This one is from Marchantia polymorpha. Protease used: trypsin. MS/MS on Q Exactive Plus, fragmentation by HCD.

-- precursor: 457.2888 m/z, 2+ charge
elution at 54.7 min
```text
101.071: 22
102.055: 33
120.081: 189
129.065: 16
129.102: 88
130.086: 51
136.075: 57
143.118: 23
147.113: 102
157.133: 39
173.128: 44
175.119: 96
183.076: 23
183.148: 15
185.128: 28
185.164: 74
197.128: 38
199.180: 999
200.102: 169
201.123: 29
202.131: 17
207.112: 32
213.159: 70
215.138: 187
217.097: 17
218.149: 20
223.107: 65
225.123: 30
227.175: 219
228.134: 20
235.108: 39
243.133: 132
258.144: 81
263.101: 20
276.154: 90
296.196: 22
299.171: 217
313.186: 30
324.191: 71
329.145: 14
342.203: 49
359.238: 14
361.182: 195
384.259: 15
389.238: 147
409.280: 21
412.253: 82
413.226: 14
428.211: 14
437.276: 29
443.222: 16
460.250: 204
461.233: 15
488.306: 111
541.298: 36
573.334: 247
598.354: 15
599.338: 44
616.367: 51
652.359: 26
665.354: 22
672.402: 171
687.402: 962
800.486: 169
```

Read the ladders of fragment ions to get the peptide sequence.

In neutral form, the 2+ precursor at m/z 457.2888 has a mass of 912.563 Da.

With water plus a proton (19.018) as the starting point, the y ladder from the C-terminus reads:
y1 147.113: +128.095 = K
y2 276.154: +129.041 = E
y3 389.238: +113.084 = L/I
y4 488.306: +99.068 = V
y5 616.367: +128.061 = Q
y6 687.402: +71.035 = A
y7 800.486: +113.084 = L/I
The gap from the last y ion to the whole peptide (MH+) is 113.08, which corresponds to L/I

Sequence matched: LIAQVLEK (theoretical mass 912.564 Da). The steps do not tell L from I, so the letters chosen there are not shown by the ladders.

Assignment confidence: 99%
Explained peaks:
147.113 y1
276.154 y2
389.238 y3
488.306 y4
616.367 y5
687.402 y6
800.486 y7
227.175 b2
129.102 y1-H2O
130.086 y1-NH3
258.144 y2-H2O
598.354 y5-H2O
599.338 y5-NH3
199.180 a2
157.133 internal IA-CO
185.128 internal IA
185.164 internal VL-CO
200.102 internal AQ
213.159 internal VL
215.138 internal LE-CO
225.123 internal LE-H2O
228.134 internal QV
243.133 internal LE
299.171 internal AQV
313.186 internal IAQ
324.191 internal VLE-H2O
342.203 internal VLE
412.253 internal IAQV
101.071 Imm-Q
102.055 Imm-E